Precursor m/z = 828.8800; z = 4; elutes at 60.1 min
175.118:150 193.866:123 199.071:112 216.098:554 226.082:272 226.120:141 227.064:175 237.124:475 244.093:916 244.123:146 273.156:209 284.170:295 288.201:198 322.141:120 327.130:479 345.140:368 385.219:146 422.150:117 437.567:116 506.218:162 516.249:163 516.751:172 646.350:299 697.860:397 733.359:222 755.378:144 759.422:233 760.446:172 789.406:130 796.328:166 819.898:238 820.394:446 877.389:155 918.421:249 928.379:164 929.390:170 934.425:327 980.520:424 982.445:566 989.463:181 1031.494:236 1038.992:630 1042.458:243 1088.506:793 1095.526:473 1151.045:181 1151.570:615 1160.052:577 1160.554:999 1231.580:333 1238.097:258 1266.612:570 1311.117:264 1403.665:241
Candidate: NETYGEGSGVEILENRPYTDGPGGSGQYTHK 99%
Elemental formula: C141H210N40O53
Theoretical neutral mass: 3311.4967 Da
Mass error: -1.7 ppm
Explained intensity: 57%
Precursor neutral mass: 3311.491 Da
Stretches of unproven order: N1-E2, Y4-S8, G9-V10, E14-D20, Q27-Y28, H30-K31
Ion assignments:
216.098: a2
226.082: b2-18
226.120: y5^3
227.064: b2-17
244.093: b2
284.170: y2
322.141: TYG internal
327.130: b3-18
345.140: b3
385.219: y3
516.249: y10^2
516.751: y10^2 13C
733.359: y6
820.394: y7
934.425: y9
982.445: y18^2
1031.494: y10
1038.992: y19^2
1088.506: y11
1095.526: y20^2
1151.045: y21-18^2
1160.052: y21^2
1160.554: y21^2 13C
1238.097: y23^2

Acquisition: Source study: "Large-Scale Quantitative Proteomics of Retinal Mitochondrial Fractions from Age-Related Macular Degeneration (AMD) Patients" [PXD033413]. The sample analysed here came from Homo sapiens. Recorded for this sample: material: retinal pigment epithelium, organelle-enriched fraction; clinical group: early AMD (Minnesota Grading System stage 2). Proteins were proteolysed with trypsin. Instrument of acquisition: Orbitrap Fusion Lumos.